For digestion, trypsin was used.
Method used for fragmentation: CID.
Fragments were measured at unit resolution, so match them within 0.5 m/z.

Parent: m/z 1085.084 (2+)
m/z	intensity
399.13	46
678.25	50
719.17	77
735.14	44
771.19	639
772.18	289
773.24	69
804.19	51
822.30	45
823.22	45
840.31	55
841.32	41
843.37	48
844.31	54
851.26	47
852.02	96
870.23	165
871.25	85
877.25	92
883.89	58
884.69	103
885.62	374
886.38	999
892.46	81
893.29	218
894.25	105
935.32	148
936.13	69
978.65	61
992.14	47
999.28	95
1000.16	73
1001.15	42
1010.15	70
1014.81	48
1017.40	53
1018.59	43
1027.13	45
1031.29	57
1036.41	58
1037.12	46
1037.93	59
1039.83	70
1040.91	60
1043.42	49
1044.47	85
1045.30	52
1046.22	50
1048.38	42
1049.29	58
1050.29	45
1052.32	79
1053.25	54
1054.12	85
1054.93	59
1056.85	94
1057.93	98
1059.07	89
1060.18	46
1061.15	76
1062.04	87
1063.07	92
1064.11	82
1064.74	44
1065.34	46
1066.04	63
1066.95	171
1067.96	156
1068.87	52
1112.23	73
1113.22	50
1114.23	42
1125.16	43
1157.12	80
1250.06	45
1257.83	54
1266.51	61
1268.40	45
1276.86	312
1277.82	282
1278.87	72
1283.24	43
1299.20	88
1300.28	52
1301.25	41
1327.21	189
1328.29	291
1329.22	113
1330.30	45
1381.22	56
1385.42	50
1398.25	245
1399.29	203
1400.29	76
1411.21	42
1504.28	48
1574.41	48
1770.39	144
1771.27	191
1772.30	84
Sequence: DALVPVANNYLEVPTDLVAR (prob. 99%)
Modified residues: none
Elemental formula: C97H157N25O31
Theoretical neutral mass: 2168.1477 Da
Intensity explained: 27%
Bonds covered: 5 of 19
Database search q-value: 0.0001
Neutral mass: 2168.153 Da
Order not shown by the fragments: D1-L3, P5-L11, P14-R20
Marked peaks: b4 at 399.13, y7 at 771.19, y7 isotope at 772.18, y8 at 870.23, y8 isotope at 871.25, b9-17 at 877.25, y16^2 at 886.38, y17^2 at 935.32, y9 at 999.28, y9 isotope at 1000.16, b12 at 1299.20, b12 isotope at 1300.28